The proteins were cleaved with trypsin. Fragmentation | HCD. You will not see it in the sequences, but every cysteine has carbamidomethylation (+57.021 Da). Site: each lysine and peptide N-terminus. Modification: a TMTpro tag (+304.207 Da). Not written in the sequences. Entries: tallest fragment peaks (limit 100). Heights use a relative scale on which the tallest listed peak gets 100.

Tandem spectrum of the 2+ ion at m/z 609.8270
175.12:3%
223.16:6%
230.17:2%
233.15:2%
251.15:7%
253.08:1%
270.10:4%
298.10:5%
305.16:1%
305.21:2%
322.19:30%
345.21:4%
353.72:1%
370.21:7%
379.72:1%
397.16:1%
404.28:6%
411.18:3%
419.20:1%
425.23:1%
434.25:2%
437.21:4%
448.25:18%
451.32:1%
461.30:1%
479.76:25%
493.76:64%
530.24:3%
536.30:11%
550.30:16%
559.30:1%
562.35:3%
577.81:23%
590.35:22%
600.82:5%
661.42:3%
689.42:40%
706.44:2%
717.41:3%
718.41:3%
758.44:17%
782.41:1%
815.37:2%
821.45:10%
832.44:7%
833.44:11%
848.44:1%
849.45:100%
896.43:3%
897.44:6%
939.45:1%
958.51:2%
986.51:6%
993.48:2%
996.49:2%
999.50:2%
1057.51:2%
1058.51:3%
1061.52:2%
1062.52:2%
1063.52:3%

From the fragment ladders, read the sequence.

The precursor is at m/z 609.8270, its charge is 2+, and its neutral mass is 1217.639 Da.

y series read C-terminus first; origin at water plus a proton (19.018):
y2 233.15: +214.13 = perhaps L/I + T (order unknown)
y3 370.21: +137.06 = H
y4 530.24: +160.03 = C(+57.02)
y ion 815.37: +285.13 = perhaps E + R, or V + W (order unknown)
From the last y ion to the intact peptide (MH+): 403.28 = V with the terminal +304.21

Beginning at a proton (1.007), read the b ions from the N-terminus:
b1 404.28: +403.27 = V with the terminal +304.21
b2 461.30: +57.02 = G
b3 590.35: +129.05 = E
b4 689.42: +99.07 = V
b5 849.45: +160.03 = C(+57.02)
b6 986.51: +137.06 = H
Remaining mass between the last b ion and MH+ - H2O: 214.13 = perhaps L/I + T (order unknown)

From these steps alone: VGEVCH[214.13].

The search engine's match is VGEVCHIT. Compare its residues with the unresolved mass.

214.13 = IT (calculated 214.132)
Peptide mass: 1217.640 Da (calculated).

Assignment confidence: firm, 99%
Assigned peaks: 223.16 = internal HI-CO; 233.15 = y2; 251.15 = internal HI; 270.10 = internal CH-CO; 298.10 = internal CH; 305.21 = whole tag; 370.21 = y3; 397.16 = internal VCH; 404.28 = b1; 411.18 = internal CHI; 461.30 = b2; 493.76 = b6²⁺; 530.24 = y4; 550.30 = b7²⁺; 562.35 = a3; 590.35 = b3; 600.82 = precursor-H2O²⁺; 661.42 = a4; 689.42 = b4; 815.37 = y7; 821.45 = a5; 849.45 = b5; 958.51 = a6; 986.51 = b6